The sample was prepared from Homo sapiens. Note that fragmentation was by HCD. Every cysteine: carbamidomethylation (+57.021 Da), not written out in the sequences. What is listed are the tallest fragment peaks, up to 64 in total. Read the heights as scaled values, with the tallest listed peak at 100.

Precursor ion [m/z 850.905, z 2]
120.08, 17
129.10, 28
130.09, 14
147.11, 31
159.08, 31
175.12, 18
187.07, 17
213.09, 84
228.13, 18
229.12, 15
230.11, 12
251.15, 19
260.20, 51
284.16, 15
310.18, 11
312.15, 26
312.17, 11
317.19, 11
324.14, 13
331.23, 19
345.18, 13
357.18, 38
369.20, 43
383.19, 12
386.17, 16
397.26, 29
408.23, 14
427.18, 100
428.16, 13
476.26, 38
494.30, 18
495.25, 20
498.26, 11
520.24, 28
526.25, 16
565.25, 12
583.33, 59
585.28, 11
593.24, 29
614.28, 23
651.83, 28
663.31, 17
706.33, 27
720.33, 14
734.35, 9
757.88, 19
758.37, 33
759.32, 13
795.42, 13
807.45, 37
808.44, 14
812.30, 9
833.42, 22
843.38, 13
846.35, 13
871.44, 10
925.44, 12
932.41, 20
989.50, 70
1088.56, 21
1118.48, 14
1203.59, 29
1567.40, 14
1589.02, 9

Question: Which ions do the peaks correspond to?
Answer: y1 147.11, y2 260.20, y3 397.26, y4 583.33, y6 795.42, y8 989.50, y8^2+ 495.25, y9 1088.56, y10 1203.59, y11^2+ 651.83, y13^2+ 757.88, b2 187.07, b11 1118.48, y1-H2O 129.10, y1-NH3 130.09, a2 159.08, int. PDV 312.15, int. APDV 383.19, int. PDVD 427.18, int. PDVDV 526.25, int. PDVDVH 663.31, y13^2+ isotope 758.37

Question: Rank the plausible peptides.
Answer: N[Deamidated]APDVDVHGPDWHLK [almost certain, 99%]

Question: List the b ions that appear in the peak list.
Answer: b2 and b11.

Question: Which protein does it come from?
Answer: Neuroblast differentiation-associated protein AHNAK (AHNAK, Q09666), residues 3587 to 3601.

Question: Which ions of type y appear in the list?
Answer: y1, y2, y3, y4, y6, y8, y9, y10, y11 and y13.